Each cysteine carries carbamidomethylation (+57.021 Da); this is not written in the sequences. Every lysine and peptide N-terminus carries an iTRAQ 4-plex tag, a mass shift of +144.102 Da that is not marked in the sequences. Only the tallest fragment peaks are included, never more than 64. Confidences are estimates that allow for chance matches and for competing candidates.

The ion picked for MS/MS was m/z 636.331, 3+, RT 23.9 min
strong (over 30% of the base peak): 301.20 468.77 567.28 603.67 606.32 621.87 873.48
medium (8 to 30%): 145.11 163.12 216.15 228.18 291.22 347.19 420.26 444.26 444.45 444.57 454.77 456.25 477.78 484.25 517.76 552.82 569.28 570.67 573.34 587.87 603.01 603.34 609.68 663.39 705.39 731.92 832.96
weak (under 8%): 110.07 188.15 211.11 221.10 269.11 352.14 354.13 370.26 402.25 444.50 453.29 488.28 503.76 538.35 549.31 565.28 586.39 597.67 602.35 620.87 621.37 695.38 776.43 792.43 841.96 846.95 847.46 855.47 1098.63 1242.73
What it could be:
  AMHT(ph)PKPAVGEEK - 99%
Mods: phosphorylation on T4 | Calculated mass: 1905.9749 Da | Matched intensity: 66% | Bonds covered: 12 of 12 | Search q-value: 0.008 | From protein: Proliferation marker protein Ki-67 (MKI67, P46013) | Measured neutral mass: 1905.971 Da
Ions assigned: 110.07: imm(H) | 145.11: cleaved tag | 188.15: a1 | 216.15: b1 | 269.11: MH internal | 291.22: y1 | 347.19: b2 | 370.26: PK internal | 402.25: y2-H2O | 420.26: y2 | 456.25: a3 | 468.77: b6-H3PO4 2+ | 484.25: b3 | 517.76: b6 2+ | 538.35: PKPA internal | 549.31: y3 | 552.82: b8-H3PO4 2+ | 567.28: b4-H3PO4 | 573.34: y8 2+ | 602.35: b9-H3PO4 2+ | 603.67: precursor-H3PO4 3+ | 606.32: y4 | 621.87: y9 2+ | 663.39: y10-H3PO4 2+ | 695.38: b11-H3PO4 2+ | 705.39: y5 | 731.92: y11-H3PO4 2+ | 776.43: y6 | 855.47: y7-H2O | 873.48: y7 | 1242.73: y9

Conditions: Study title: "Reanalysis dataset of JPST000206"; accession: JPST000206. The sample was sourced from Homo sapiens. Sample conditions: strain: HCT116; material: cells; extract: IMAC phosphopeptide enrichment; itraq mix: metastatic clone (116, 117) and non-metastatic parent clone (114, 115). The sample was digested using trypsin. Note that the instrument was LTQ Orbitrap Velos.